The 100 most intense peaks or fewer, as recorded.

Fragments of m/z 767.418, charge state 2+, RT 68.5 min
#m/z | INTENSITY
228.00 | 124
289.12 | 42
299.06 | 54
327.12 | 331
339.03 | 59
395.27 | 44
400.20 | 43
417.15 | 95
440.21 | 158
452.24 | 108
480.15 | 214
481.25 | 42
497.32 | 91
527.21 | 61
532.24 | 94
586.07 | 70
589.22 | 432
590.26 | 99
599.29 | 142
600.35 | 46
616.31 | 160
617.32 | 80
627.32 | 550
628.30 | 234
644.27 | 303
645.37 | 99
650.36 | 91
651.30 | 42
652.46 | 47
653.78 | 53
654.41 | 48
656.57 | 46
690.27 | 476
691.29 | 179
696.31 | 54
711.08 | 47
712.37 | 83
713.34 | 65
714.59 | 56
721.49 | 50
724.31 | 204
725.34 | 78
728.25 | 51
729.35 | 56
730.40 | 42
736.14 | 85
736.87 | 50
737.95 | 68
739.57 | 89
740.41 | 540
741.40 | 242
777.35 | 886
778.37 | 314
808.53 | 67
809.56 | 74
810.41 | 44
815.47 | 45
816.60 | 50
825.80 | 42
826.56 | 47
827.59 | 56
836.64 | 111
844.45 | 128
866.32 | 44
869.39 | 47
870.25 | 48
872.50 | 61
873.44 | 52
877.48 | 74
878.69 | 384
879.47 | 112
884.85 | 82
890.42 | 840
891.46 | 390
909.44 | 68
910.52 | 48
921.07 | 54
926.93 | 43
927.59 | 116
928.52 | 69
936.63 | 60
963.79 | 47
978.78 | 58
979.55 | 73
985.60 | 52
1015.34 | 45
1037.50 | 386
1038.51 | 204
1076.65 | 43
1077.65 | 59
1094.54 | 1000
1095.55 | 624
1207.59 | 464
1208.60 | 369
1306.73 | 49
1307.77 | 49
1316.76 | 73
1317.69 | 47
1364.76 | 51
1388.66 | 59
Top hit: [Carbamidomethyl]-LGVLGFLSTGDQAAK
Confidence: long shot
Interpreted peaks:
mz,ion
228.00,b2
289.12,y3
299.06,a3
327.12,b3
400.20,y4-NH3
417.15,y4
440.21,b4
497.32,b5
532.24,y5
589.22,y6
590.26,y6 isotope
616.31,a6
644.27,b6
645.37,b6 isotope
653.78,y13++
690.27,y7
691.29,y7 isotope
777.35,y8
778.37,y8 isotope
844.45,b8
890.42,y9
891.46,y9 isotope
927.59,b9-H2O
928.52,b9-H2O isotope
1037.50,y10
1038.51,y10 isotope
1094.54,y11
1095.55,y11 isotope
1207.59,y12
1208.60,y12 isotope
1306.73,y13
1307.77,y13 isotope
1316.76,b13
1317.69,b13 isotope

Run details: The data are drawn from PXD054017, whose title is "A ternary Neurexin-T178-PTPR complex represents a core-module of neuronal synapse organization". The study covers Mus musculus and Rattus norvegicus. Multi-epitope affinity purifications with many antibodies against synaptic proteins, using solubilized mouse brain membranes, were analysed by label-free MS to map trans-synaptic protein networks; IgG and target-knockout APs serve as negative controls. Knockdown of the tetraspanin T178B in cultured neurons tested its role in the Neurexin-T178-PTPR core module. Experimental condition: material: brain membrane fraction; treatment: affinity purification with anti-GBRA1; method: Orbitrap Elite, CID top10. The enzyme used for digestion was trypsin. Fragments were measured at unit resolution, so match them within 0.5 m/z.